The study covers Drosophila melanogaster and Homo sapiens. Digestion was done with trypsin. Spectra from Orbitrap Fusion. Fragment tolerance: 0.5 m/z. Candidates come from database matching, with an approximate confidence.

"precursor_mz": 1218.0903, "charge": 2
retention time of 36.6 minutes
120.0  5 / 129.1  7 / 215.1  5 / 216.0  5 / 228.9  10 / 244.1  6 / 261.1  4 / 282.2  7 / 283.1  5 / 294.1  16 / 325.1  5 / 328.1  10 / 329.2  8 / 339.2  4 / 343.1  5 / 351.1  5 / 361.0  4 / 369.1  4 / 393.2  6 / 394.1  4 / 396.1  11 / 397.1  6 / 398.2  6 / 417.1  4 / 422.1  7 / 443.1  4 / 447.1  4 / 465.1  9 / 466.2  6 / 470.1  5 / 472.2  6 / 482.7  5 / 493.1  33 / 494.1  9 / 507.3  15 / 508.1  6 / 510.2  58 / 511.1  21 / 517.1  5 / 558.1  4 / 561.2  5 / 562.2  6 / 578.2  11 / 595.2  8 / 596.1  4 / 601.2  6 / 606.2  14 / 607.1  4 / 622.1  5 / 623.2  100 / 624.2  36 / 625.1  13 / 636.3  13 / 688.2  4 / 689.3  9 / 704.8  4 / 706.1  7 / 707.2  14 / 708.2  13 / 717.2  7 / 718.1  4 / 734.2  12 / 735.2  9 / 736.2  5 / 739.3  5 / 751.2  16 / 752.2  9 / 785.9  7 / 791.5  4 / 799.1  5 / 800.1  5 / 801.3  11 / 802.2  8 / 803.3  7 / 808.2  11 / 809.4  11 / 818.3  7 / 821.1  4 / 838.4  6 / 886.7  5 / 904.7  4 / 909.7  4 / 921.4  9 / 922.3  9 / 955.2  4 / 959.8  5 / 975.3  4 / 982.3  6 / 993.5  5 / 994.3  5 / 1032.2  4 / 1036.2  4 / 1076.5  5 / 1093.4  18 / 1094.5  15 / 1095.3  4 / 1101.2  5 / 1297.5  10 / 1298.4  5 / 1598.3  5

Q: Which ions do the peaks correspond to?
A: Imm-F at 120.0, y1-H2O at 129.1, b3 at 282.2, y2 at 294.1, y3 at 393.2, b4 at 396.1, b5-NH3 at 493.1, b5-NH3 M+1 at 494.1, y4 at 507.3, y4 M+1 at 508.1, b5 at 510.2, b5 M+1 at 511.1, a6 at 595.2, b6-NH3 at 606.2, b6-NH3 M+1 at 607.1, b6 at 623.2, b6 M+1 at 624.2, y5 at 636.3, y6-H2O at 689.3, y6 at 707.2, b7-NH3 at 734.2, b7 at 751.2, b7 M+1 at 752.2, y7 at 808.2, b8 at 838.4, y8 or b9-H2O at 921.4, a10 at 982.3, b10-NH3 at 993.5, y10-NH3 at 1076.5, y10 at 1093.4, y10 M+1 at 1094.5, y12 at 1297.5, y12 M+1 at 1298.4

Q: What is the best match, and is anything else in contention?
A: [Gln->pyro-Glu]-QGLNNLQSTAQGFGDITAENVFK
Confidence: firm
Competing matches: -